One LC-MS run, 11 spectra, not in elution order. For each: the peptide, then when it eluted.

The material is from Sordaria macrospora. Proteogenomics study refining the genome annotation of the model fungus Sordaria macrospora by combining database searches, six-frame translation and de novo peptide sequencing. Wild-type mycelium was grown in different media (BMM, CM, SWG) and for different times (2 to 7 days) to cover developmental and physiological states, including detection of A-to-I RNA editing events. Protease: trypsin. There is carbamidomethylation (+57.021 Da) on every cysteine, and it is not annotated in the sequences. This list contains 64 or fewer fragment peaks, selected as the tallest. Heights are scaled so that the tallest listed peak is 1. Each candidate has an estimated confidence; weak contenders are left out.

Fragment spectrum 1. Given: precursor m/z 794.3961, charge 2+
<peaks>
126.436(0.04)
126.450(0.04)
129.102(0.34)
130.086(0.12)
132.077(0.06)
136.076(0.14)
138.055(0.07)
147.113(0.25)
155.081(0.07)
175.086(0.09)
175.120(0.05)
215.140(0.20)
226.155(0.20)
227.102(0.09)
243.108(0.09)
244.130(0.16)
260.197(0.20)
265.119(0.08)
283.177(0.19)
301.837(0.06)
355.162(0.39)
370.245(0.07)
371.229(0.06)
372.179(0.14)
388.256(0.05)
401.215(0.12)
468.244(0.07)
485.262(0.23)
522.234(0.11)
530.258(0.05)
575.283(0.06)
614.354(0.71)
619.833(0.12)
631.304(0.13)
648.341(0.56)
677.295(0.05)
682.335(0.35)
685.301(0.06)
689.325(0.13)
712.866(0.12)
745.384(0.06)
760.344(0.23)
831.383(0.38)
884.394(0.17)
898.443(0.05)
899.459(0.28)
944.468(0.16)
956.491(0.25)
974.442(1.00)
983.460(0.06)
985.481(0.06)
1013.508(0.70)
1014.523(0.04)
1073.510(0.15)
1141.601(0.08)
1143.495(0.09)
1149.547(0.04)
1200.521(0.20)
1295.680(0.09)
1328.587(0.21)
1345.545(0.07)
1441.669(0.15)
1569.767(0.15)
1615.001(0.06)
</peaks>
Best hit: YEGPKGGPGMPEQLK
Estimated probability: 99%
Peak labels:
  129.102 y1-H2O
  130.086 y1-NH3
  136.076 Imm-Y
  147.113 y1
  155.081 int. GP
  226.155 int. PK
  227.102 int. PE
  260.197 y2
  265.119 a2
  283.177 int. GPK
  355.162 int. PEQ
  370.245 y3-H2O
  371.229 y3-NH3
  388.256 y3
  468.244 int. PEQL
  575.283 b5
  614.354 y5
  619.833 y12^2+
  648.341 y13^2+
  689.325 b7
  712.866 y14^2+
  745.384 y6
  899.459 y8
  956.491 y9
  974.442 b10
  1013.508 y10
  1141.601 y11
  1200.521 b12
  1295.680 y13
  1328.587 b13
  1441.669 b14
Retention time: 27.3 min

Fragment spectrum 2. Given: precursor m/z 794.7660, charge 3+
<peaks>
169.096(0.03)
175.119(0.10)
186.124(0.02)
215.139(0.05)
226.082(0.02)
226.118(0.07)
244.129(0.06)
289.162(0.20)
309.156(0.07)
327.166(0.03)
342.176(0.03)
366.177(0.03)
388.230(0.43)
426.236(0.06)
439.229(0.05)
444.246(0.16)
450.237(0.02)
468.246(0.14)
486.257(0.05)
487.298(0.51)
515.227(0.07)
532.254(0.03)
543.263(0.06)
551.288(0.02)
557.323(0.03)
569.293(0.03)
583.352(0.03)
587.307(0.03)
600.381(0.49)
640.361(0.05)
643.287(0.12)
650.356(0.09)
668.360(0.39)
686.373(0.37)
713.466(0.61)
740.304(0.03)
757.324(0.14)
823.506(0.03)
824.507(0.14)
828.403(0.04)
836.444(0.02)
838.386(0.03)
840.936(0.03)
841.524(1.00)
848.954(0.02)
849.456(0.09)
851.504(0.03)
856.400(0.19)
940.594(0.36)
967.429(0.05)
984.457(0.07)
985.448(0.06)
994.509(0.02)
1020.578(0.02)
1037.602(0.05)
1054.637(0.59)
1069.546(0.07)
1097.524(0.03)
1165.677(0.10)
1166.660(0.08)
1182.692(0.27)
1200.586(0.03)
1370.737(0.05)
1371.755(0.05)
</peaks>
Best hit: ELKDTVPAGTGMQNVQLLVVNR
Estimated probability: 99%
Peak labels:
  169.096 int. PA
  175.119 y1
  215.139 a2
  226.118 int. PAG
  244.129 int. KD
  289.162 y2
  327.166 int. PAGT
  342.176 int. QNV
  388.230 y3
  444.246 int. KDTV
  468.246 b4-H2O
  486.257 b4
  487.298 y4
  515.227 int. PAGTGM
  569.293 b5-H2O
  583.352 y5-NH3
  587.307 b5
  600.381 y5
  668.360 b6-H2O
  686.373 b6
  713.466 y6
  824.507 y7-NH3
  836.444 b8-H2O
  841.524 y7
  848.954 y16^2+
  940.594 y8
  994.509 b10-H2O
  1037.602 y9-NH3
  1054.637 y9
  1069.546 b11
  1165.677 y10-NH3
  1182.692 y10
  1200.586 b12
Retention time: 64.2 min

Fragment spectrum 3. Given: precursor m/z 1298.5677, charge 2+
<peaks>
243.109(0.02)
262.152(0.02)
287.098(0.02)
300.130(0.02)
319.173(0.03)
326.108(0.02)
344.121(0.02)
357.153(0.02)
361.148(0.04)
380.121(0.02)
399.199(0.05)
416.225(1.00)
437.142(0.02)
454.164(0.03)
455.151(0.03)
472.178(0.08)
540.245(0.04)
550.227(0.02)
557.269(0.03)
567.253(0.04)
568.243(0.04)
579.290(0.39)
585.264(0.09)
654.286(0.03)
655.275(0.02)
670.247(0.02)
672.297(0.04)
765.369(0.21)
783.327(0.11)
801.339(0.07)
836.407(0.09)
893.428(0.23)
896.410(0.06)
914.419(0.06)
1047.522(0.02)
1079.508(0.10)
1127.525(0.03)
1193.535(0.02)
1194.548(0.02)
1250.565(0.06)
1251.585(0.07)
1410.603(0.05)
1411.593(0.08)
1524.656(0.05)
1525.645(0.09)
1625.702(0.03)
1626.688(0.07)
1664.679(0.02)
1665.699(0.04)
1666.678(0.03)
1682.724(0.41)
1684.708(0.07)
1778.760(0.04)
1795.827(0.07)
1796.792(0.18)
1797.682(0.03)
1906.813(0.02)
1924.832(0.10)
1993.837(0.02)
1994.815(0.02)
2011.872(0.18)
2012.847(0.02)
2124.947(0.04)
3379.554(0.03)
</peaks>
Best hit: DGGGGQLSEIGTNCGNWGAWYPGSR
Estimated probability: 99%
Peak labels:
  243.109 int. GGQ
  262.152 y2
  287.098 b4
  300.130 int. GGGQ
  319.173 y3
  326.108 b5-H2O
  344.121 b5
  399.199 y4-NH3
  416.225 y4
  454.164 b6-H2O
  455.151 b6-NH3
  472.178 b6
  557.269 a7
  567.253 b7-H2O
  568.243 b7-NH3
  579.290 y5
  585.264 b7
  654.286 b8-H2O
  655.275 b8-NH3
  672.297 b8
  765.369 y6
  783.327 b9-H2O
  801.339 b9
  836.407 y7
  893.428 y8
  896.410 b10-H2O
  914.419 b10
  1079.508 y9
  1250.565 y11
  1410.603 y12
  1524.656 y13
  1625.702 y14
  1665.699 y15-NH3
  1682.724 y15
  1778.760 y16-NH3
  1924.832 y17
  2011.872 y18
  2124.947 y19
Retention time: 75.7 min

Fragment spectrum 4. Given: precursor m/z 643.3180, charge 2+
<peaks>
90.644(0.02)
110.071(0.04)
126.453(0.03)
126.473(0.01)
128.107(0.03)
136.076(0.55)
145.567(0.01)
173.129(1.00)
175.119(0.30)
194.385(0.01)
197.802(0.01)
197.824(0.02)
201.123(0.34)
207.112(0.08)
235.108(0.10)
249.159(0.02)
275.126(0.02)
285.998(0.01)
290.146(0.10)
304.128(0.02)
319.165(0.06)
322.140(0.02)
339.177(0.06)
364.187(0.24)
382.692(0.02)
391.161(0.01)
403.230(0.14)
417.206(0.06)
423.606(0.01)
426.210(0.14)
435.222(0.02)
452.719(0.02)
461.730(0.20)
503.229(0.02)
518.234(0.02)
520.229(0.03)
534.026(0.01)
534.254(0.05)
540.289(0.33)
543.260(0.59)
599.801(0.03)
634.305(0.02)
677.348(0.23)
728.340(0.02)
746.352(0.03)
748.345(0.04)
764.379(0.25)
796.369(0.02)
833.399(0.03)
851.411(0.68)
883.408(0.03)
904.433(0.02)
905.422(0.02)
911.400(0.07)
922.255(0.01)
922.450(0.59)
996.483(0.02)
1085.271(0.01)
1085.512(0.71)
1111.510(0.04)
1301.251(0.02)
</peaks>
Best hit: SIYASSHHIDR
Estimated probability: 99%
Peak labels:
  110.071 Imm-H
  136.076 Imm-Y
  173.129 a2
  175.119 y1
  201.123 b2
  207.112 int. YA-CO
  235.108 int. YA
  275.126 int. HH
  290.146 y2
  304.128 int. YAS-H2O
  322.140 int. YAS
  339.177 y5^2+
  364.187 b3
  382.692 y6^2+
  403.230 y3
  426.210 y7^2+
  435.222 b4
  452.719 y8-H2O^2+
  461.730 y8^2+
  534.254 y9-H2O^2+
  540.289 y4
  543.260 y9^2+
  599.801 y10^2+
  677.348 y5
  728.340 b7-H2O
  746.352 b7
  764.379 y6
  833.399 y7-H2O
  851.411 y7
  883.408 b8
  904.433 y8-H2O
  905.422 y8-NH3
  922.450 y8
  996.483 b9
  1085.512 y9
  1111.510 b10
Retention time: 5.1 min

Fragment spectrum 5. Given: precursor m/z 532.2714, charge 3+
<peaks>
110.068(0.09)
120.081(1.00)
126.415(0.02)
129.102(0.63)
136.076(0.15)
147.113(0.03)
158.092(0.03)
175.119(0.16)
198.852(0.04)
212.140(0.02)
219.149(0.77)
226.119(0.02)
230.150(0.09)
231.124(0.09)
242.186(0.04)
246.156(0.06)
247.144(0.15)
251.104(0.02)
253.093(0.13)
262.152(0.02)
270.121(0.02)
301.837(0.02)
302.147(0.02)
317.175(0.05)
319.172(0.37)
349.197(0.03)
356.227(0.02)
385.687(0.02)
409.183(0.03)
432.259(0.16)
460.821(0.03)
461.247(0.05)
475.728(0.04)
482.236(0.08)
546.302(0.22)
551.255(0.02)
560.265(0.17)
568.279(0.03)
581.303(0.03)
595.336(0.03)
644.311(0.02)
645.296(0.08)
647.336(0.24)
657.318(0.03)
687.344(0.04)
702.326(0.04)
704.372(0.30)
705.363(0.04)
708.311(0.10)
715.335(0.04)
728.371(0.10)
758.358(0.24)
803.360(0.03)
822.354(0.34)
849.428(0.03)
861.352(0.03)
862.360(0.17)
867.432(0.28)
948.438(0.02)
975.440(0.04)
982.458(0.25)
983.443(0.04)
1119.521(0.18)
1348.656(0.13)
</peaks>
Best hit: FVTKHDYGTNIGSR
Estimated probability: 99%
Peak labels:
  120.081 Imm-F
  136.076 Imm-Y
  158.092 y1-NH3
  175.119 y1
  212.140 int. TK-H2O
  219.149 a2
  230.150 int. TK
  247.144 b2
  253.093 int. HD
  262.152 y2
  302.147 y3-NH3
  319.172 y3
  432.259 y4
  482.236 int. TKHD
  546.302 y5
  551.255 y10-H2O^2+
  560.265 y10^2+
  595.336 b5-H2O
  647.336 y6
  687.344 y7-NH3
  702.326 b13-NH3^2+
  704.372 y7
  728.371 b6
  849.428 y8-H2O
  867.432 y8
  982.458 y9
  1119.521 y10
  1348.656 y12
Retention time: 12.8 min

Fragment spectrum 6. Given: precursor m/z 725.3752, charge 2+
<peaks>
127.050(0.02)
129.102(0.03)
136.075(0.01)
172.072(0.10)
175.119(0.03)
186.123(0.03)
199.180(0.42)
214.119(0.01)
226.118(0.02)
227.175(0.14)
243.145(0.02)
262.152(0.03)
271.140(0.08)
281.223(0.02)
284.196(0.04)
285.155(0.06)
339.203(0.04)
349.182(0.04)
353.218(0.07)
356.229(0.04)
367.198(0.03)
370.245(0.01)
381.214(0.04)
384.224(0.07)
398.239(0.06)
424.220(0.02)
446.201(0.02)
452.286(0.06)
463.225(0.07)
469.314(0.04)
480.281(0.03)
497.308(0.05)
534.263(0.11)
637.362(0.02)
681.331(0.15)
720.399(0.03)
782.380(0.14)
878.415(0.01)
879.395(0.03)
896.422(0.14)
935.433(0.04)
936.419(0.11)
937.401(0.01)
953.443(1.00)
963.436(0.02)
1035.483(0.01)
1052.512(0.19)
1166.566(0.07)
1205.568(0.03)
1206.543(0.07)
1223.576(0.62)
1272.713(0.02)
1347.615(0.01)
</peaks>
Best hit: LIGNVGNTFANSSR
Estimated probability: 99%
Peak labels:
  172.072 int. GN
  175.119 y1
  186.123 int. NV-CO
  199.180 a2
  214.119 int. NV
  227.175 b2
  262.152 y2
  271.140 int. GNV
  284.196 b3
  285.155 int. IGN
  349.182 y3
  370.245 a4
  381.214 b4-NH3
  384.224 int. IGNV
  398.239 b4
  446.201 y4-NH3
  463.225 y4
  469.314 a5
  480.281 b5-NH3
  497.308 b5
  534.263 y5
  681.331 y6
  782.380 y7
  878.415 y8-H2O
  879.395 y8-NH3
  896.422 y8
  935.433 y9-H2O
  936.419 y9-NH3
  953.443 y9
  1035.483 y10-NH3
  1052.512 y10
  1205.568 y12-H2O
  1206.543 y12-NH3
  1223.576 y12
Retention time: 38.9 min

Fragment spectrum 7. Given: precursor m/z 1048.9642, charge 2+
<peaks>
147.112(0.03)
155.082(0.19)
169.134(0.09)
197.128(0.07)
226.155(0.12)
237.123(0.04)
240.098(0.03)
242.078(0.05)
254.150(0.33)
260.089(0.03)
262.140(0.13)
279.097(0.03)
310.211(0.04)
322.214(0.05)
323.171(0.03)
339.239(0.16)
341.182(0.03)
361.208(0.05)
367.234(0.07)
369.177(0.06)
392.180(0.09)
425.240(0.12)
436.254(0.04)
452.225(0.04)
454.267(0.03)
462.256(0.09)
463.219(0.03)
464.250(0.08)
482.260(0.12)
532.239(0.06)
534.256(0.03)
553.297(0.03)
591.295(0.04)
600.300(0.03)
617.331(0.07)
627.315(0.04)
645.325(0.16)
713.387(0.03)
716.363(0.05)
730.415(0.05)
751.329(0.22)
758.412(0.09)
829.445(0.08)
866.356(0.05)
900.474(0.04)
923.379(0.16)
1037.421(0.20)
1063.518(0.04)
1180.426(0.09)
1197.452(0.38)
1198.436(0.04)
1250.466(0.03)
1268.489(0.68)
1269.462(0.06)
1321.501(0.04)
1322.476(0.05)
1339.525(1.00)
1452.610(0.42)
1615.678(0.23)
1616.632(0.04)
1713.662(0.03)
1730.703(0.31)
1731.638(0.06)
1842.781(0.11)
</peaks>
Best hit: GPVIDYLAACNGDCETVDK
Estimated probability: 99%
Peak labels:
  147.112 y1
  155.082 b2
  169.134 int. PV-CO
  197.128 int. PV
  226.155 a3
  254.150 b3
  262.140 y2
  279.097 int. DY
  310.211 int. PVI
  339.239 a4
  361.208 y3
  367.234 b4
  392.180 int. IDY
  425.240 int. PVID
  454.267 a5
  462.256 y4
  463.219 int. DYLA
  464.250 b5-H2O
  482.260 b5
  591.295 y5
  617.331 a6
  627.315 b6-H2O
  645.325 b6
  730.415 a7
  751.329 y6
  758.412 b7
  829.445 b8
  866.356 y7
  900.474 b9
  923.379 y8
  1037.421 y9
  1180.426 y10-NH3
  1197.452 y10
  1268.489 y11
  1339.525 y12
  1452.610 y13
  1615.678 y14
  1713.662 y15-NH3
  1730.703 y15
Retention time: 56.8 min

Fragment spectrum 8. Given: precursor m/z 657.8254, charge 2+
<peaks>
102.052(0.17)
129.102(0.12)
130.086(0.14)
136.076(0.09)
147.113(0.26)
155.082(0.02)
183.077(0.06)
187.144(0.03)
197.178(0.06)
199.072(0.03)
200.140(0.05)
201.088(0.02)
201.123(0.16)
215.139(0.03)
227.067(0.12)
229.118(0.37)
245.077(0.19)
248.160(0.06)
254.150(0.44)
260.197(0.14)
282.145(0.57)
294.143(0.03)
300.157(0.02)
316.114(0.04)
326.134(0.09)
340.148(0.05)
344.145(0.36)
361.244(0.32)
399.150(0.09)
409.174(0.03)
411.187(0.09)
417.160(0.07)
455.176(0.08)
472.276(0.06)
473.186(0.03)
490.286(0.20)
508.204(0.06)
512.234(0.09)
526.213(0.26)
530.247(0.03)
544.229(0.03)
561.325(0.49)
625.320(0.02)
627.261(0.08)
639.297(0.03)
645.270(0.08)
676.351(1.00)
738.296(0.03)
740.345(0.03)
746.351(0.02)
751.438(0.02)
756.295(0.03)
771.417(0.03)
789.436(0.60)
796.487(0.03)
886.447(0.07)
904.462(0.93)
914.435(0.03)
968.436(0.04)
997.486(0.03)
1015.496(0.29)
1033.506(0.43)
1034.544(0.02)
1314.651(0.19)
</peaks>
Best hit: [-17.0265]-QAVEDLDAETIK
Estimated probability: 99%
Peak labels:
  129.102 y1-H2O
  130.086 y1-NH3
  147.113 y1
  155.082 a2
  183.077 b2
  187.144 int. TI-CO
  201.088 int. AE
  201.123 int. VE-CO
  215.139 int. TI
  227.067 int. ED-H2O
  229.118 int. VE
  245.077 int. ED
  254.150 a3
  260.197 y2
  282.145 b3
  300.157 int. AVE
  316.114 int. DAE
  326.134 int. VED-H2O
  344.145 int. VED
  361.244 y3
  411.187 b4
  417.160 int. DAET
  472.276 y4-H2O
  473.186 int. EDLD
  490.286 y4
  508.204 b5-H2O
  526.213 b5
  561.325 y5
  639.297 b6
  676.351 y6
  789.436 y7
  886.447 y8-H2O
  904.462 y8
  1015.496 y9-H2O
  1033.506 y9
  1314.651 p
Retention time: 57.9 min

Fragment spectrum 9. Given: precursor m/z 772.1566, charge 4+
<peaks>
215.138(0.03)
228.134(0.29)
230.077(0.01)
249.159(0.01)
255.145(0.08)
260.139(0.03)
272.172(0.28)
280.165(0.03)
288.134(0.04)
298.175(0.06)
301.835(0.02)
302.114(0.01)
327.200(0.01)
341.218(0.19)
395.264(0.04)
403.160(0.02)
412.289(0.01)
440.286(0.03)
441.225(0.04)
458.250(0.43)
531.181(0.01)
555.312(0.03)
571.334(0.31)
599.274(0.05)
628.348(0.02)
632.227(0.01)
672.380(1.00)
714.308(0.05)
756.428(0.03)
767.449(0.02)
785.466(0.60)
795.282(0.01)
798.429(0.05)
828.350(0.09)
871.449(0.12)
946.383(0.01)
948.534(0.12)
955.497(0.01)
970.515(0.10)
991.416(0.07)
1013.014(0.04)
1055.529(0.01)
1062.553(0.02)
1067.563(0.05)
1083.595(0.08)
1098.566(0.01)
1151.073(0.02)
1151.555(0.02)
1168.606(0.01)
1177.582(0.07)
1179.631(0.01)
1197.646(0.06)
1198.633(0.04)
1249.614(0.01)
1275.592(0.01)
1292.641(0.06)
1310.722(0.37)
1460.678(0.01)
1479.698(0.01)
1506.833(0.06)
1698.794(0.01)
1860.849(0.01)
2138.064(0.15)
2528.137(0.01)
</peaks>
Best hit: LNLVDKDGKDVLPVTWDDNYLTLWPR
Estimated probability: 99%
Peak labels:
  215.138 int. LT
  228.134 b2
  230.077 int. DN
  255.145 y2-NH3
  260.139 int. TW-CO
  272.172 y2
  280.165 int. PVT-H2O
  288.134 int. TW
  298.175 int. PVT
  302.114 int. WD
  327.200 int. NLV
  341.218 b3
  403.160 int. TWD
  412.289 a4
  440.286 b4
  441.225 y3-NH3
  458.250 y3
  531.181 int. WDDN
  555.312 b5
  571.334 y4
  672.380 y5
  714.308 int. PVTWDD
  767.449 y6-H2O
  785.466 y6
  798.429 b7
  948.534 y7
  1098.566 b10
  1151.073 b20^2+
  1179.631 b11-H2O
  1197.646 b11
  1249.614 b22-NH3^2+
  1275.592 y10-NH3
  1310.722 b12
  1460.678 y11-H2O
  2138.064 b19
Retention time: 89.3 min

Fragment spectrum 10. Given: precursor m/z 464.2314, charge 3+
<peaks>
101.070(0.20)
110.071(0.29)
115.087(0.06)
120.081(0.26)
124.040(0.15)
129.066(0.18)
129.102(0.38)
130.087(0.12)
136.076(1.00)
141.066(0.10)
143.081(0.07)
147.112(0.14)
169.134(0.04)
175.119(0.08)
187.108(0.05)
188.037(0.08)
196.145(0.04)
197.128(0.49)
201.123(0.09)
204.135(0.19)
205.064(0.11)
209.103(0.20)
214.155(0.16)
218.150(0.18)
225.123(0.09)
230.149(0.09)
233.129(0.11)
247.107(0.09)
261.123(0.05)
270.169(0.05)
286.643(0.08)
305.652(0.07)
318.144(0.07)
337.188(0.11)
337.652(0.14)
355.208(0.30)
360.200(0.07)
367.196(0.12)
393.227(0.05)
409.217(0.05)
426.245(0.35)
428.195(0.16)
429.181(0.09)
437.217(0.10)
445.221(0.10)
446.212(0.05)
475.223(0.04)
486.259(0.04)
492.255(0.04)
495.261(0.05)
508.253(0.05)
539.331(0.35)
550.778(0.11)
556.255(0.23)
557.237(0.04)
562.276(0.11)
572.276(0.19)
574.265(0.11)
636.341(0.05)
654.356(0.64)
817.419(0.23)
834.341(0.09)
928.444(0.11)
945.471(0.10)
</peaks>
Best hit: QIGM[+15.9949]QYDLAHAK
Estimated probability: 99%
Peak labels:
  101.070 a1
  110.071 Imm-H
  129.102 y1-H2O
  130.087 y1-NH3
  136.076 Imm-Y
  147.112 y1
  201.123 y2-NH3
  205.064 int. GM[+15.9949]
  209.103 int. AH
  214.155 a2
  218.150 y2
  225.123 b2-NH3
  270.169 y5^2+
  355.208 y3
  393.227 int. LAHA
  409.217 y7^2+
  426.245 y4
  428.195 b4-H2O
  429.181 b4-NH3
  437.217 int. DLAH
  446.212 b4
  539.331 y5
  556.255 b5-H2O
  557.237 b5-NH3
  574.265 b5
  636.341 y6-H2O
  654.356 y6
  817.419 y7
  834.341 b7-H2O
  928.444 y8-NH3
  945.471 y8
Retention time: 20.4 min

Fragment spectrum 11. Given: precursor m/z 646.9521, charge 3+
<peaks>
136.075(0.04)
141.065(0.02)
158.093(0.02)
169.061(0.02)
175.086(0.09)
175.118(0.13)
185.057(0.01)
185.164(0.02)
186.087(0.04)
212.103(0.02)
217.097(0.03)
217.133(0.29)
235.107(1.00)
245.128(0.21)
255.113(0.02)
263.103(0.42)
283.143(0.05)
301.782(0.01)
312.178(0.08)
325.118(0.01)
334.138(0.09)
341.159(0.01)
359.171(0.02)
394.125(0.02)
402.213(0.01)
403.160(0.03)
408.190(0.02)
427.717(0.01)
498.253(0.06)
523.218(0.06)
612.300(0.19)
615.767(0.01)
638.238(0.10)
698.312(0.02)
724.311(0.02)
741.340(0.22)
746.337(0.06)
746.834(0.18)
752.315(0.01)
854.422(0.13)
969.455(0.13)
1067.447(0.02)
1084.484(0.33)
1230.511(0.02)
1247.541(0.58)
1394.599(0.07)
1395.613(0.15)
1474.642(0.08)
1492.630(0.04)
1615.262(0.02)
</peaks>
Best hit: DFANPFYDDIENWHR
Estimated probability: 99%
Peak labels:
  136.075 Imm-Y
  158.093 y1-NH3
  175.118 y1
  186.087 int. AN
  212.103 int. NP
  217.133 int. PF-CO
  235.107 a2
  245.128 int. PF
  263.103 b2
  312.178 y2
  334.138 b3
  359.171 int. NPF
  394.125 int. YDD
  408.190 int. PFY
  427.717 y6^2+
  498.253 y3
  523.218 int. PFYD
  612.300 y4
  615.767 y9-NH3^2+
  724.311 y5-NH3
  741.340 y5
  746.337 y11^2+
  854.422 y6
  969.455 y7
  1067.447 y8-NH3
  1084.484 y8
  1230.511 y9-NH3
  1247.541 y9
  1394.599 y10
  1474.642 y11-NH3
Retention time: 74.9 min